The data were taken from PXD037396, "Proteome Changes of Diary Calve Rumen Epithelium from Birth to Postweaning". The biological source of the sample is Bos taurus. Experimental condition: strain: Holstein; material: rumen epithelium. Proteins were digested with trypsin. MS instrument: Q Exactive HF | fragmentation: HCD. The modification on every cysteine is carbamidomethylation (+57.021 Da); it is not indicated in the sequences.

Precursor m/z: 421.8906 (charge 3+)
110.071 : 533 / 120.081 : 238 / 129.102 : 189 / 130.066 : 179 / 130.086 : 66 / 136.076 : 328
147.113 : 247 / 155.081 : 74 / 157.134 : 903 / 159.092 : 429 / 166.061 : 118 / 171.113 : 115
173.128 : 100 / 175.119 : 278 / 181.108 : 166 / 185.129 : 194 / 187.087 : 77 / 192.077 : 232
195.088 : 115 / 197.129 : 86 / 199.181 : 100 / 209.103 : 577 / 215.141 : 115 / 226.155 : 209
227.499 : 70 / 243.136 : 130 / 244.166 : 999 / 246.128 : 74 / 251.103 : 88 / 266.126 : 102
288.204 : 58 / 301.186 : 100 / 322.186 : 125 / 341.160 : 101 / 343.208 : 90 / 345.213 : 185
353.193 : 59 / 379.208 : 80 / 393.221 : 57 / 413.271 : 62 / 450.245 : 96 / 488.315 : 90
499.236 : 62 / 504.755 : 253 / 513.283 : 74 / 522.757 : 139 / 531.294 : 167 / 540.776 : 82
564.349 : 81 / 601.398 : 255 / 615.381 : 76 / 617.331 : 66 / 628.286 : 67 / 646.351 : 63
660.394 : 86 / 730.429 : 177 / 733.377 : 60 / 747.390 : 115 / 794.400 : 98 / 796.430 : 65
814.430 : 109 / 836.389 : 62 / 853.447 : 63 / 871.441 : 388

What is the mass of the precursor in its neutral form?
The calculation (m/z − 1.00728) × 3 returns 1262.650 Da.

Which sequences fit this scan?
1) ALAHGPWWTPK (99%)

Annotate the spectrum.
110.071 (imm. H), 129.102 (y1-H2O), 130.086 (y1-NH3), 147.113 (y1), 155.081 (GP internal), 157.134 (a2), 159.092 (imm. W), 181.108 (AH-CO internal), 185.129 (b2), 195.088 (HG internal), 209.103 (AH internal), 226.155 (y2-H2O), 244.166 (y2), 266.126 (AHG internal), 322.186 (LAH internal), 341.160 (GPW internal), 345.213 (y3), 379.208 (LAHG internal), 393.221 (b4), 450.245 (b5), 504.755 (y8++), 513.283 (y4-H2O), 531.294 (y4), 733.377 (b7), 814.430 (y6), 853.447 (y7-H2O), 871.441 (y7)

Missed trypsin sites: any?
Zero missed sites.